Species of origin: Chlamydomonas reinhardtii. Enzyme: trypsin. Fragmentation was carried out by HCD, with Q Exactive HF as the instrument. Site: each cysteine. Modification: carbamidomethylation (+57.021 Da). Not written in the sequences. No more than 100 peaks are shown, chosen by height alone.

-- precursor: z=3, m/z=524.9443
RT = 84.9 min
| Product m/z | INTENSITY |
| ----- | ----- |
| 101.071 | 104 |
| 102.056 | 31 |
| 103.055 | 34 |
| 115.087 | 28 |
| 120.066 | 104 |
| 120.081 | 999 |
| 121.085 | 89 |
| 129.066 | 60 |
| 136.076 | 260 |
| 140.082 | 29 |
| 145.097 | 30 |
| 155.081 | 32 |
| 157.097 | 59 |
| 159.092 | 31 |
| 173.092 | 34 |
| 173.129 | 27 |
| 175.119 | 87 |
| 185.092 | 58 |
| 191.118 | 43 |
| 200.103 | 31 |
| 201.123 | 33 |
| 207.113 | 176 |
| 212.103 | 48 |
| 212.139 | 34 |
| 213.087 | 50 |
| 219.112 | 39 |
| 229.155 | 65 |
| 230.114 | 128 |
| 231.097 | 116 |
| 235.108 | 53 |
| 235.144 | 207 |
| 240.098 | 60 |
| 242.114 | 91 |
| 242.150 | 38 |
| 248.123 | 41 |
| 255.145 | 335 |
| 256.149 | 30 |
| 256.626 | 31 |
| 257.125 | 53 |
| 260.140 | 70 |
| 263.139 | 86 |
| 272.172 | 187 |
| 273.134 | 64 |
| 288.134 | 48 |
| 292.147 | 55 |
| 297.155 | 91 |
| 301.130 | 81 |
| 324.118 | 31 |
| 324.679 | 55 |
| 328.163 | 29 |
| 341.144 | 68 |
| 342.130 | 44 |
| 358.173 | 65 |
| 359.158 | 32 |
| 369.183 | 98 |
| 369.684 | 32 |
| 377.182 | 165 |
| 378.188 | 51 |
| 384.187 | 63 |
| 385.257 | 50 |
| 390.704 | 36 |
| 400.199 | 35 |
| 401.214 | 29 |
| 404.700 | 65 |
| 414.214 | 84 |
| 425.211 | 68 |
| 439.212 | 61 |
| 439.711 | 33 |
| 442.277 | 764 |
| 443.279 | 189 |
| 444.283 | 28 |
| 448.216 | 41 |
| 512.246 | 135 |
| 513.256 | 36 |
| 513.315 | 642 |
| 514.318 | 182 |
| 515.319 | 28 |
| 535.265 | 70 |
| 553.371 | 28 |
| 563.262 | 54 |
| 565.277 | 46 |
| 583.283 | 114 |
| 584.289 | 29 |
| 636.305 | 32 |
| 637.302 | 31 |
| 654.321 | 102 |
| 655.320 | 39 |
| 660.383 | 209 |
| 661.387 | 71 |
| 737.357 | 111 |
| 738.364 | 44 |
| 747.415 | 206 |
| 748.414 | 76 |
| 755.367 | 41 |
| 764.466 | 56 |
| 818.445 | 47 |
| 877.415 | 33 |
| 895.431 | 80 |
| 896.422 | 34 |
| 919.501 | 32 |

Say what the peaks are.
175.119: y1 | 272.172: y2 | 385.257: y3 | 442.277: y4 | 513.315: y5 | 660.383: y6 | 747.415: y7 | 818.445: y8 | 919.501: y9 | 185.092: b2 | 384.187: b4 | 512.246: b5 | 583.283: b6 | 654.321: b7 | 755.367: b8 | 255.145: y2-NH3 | 401.214: y8-NH3++ | 565.277: b6-H2O | 636.305: b7-H2O | 737.357: b8-H2O | 895.431: b10-H2O | 157.097: a2 | 129.066: int(AG) | 145.097: int(AT-CO) | 155.081: int(AT-H2O) | 173.092: int(AT) | 191.118: int(FA-CO) | 200.103: int(AQ) | 207.113: int(SF-CO) | 219.112: int(FA) | 235.108: int(SF) | 242.150: int(AGL) | 257.125: int(QQ) | 297.155: int(PAQ) | 328.163: int(AQQ) | 377.182: int(ASFA) | 425.211: int(PAQQ) | 101.071: imm. Q | 120.081: imm. F | 121.085: imm. F isotope | 256.149: y2-NH3 isotope | 378.188: int(ASFA) isotope | 443.279: y4 isotope | 444.283: y4 2nd isotope | 514.318: y5 isotope | 515.319: y5 2nd isotope | 584.289: b6 isotope | 655.320: b7 isotope | 661.387: y6 isotope | 738.364: b8-H2O isotope | 748.414: y7 isotope

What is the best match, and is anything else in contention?
1. SPAQQAATASFAGLPR (99%)

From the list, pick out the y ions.
y1, y2, y3, y4, y5, y6, y7, y8 and y9.

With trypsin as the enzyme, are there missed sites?
No.

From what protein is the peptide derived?
Uncharacterized protein (CHLRE_08g375050v5, A8IZF3), residues 271 to 286.

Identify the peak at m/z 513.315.
The annotation at m/z 513.315 is y5, which stands for the last 5 residues (AGLPR), charge 1+.